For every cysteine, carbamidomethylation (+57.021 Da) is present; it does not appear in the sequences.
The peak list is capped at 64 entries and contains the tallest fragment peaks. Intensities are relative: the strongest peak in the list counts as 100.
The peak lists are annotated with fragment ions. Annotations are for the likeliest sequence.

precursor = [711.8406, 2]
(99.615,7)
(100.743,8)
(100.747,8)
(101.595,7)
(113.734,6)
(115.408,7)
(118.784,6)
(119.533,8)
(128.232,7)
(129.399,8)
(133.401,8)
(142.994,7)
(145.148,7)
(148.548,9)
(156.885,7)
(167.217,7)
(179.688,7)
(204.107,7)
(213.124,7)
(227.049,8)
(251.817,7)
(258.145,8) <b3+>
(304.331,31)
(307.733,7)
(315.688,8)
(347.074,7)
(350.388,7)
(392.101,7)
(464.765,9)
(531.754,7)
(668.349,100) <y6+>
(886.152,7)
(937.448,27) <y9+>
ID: SAVNNPGDPGNQPR
How sure: 60%

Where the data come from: The protein sample was treated with trypsin for digestion. Data acquired on Q Exactive.